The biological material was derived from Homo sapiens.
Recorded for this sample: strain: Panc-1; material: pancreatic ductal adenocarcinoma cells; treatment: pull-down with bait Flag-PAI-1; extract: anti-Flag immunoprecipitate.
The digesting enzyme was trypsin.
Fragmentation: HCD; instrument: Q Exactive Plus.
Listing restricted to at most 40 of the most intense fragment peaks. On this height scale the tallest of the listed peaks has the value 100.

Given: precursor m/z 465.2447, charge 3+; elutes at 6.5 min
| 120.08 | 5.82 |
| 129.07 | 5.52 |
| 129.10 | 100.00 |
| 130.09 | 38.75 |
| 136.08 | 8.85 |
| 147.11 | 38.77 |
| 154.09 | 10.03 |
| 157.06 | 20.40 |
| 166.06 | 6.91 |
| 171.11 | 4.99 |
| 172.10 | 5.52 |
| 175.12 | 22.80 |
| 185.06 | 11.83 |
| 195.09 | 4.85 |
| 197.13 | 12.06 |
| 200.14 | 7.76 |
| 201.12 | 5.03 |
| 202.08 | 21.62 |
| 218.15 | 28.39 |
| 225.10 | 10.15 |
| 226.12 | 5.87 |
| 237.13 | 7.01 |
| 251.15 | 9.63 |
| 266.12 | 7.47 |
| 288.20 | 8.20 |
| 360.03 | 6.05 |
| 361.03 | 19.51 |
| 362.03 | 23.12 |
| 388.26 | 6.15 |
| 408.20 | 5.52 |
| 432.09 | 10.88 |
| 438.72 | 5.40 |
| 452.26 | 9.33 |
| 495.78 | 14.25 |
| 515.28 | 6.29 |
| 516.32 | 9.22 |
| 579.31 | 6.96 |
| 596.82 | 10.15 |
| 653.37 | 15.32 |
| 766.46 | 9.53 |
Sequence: SNTTSHLHQAVAK
How sure: almost certain
Chemical formula: C58H96N20O20
Calculated monoisotopic mass: 1392.7110 Da
Precursor error: +0.9 ppm
Cleavages seen: 9 of 12
From protein: Cytochrome b-c1 complex subunit 2, mitochondrial (UQCRC2, P22695)
Species: Homo sapiens
Neutral mass: 1392.712 Da
Assignments: 129.10: y1-H2O; 130.09: y1-NH3; 147.11: y1; 185.06: b2-NH3; 200.14: y2-H2O; 201.12: y2-NH3; 202.08: b2; 218.15: y2; 388.26: y4; 452.26: y8^2; 495.78: y9^2; 516.32: y5; 596.82: y11^2; 653.37: y6; 766.46: y7